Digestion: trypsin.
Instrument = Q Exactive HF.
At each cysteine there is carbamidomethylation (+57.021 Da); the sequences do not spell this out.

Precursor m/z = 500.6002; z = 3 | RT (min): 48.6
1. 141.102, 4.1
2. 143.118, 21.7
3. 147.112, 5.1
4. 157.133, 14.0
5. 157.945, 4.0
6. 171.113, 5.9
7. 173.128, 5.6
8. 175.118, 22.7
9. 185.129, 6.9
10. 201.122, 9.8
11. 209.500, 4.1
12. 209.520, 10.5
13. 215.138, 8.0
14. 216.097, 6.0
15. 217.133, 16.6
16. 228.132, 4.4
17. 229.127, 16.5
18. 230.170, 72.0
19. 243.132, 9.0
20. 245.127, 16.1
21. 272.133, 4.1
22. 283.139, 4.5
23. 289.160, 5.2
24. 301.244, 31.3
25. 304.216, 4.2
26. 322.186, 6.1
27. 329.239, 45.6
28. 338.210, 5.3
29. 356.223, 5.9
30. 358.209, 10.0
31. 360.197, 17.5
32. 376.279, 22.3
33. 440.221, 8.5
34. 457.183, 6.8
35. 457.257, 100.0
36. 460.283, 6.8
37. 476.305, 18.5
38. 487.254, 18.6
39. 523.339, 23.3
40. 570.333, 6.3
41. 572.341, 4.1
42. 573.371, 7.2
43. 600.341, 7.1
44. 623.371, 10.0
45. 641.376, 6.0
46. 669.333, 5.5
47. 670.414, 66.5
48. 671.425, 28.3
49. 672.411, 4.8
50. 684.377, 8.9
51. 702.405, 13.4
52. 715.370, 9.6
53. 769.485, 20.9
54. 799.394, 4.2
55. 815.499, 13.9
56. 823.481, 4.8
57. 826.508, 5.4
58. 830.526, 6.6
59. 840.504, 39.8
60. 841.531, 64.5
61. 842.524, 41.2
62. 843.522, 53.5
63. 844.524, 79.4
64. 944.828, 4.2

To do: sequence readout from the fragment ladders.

For precursor m/z 500.6002 and charge 3+: neutral mass 1498.779 Da.

y series, C-terminal end first, starting from the mass of water plus a proton (19.018):
y1 175.118: +156.100 = R
y2 289.160: +114.042 = N
y3 360.197: +71.037 = A
y5 570.333: +210.136 = a gap that fits L/I + P (order open)
y6 684.377: +114.044 = N
MH+ minus the last y ion: 815.41 = a gap (residues unknown)

b ladder, read from the N-terminal end, beginning with a proton (1.007):
b2 245.127: +244.120 = a gap that fits F + P, or L/I + M (order open)
b3 358.209: +113.082 = L/I
b4 487.254: +129.045 = E
b5 600.341: +113.087 = L/I
b6 715.370: +115.029 = D

b 715.370 plus y 684.377 differs from the neutral mass plus two protons by 101.05 = T

Sequence with mass gaps: [244.120]LELDTN[210.136]ANR. L is written for L/I.

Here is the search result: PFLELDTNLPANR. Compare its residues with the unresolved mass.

PF weighs 244.121, for the gap of 244.120.
LP weighs 210.137, for the gap of 210.136.
Its calculated mass is 1498.778 Da, and the precursor gives 1498.779.

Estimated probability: 99%
Marked peaks: 175.118 = y1, 217.133 = a2, 229.127 = y4^2, 245.127 = b2, 272.133 = y2-NH3, 283.139 = int(PAN), 289.160 = y2, 358.209 = b3, 360.197 = y3, 440.221 = y4-NH3, 487.254 = b4, 570.333 = y5, 572.341 = a5, 600.341 = b5, 684.377 = y6, 715.370 = b6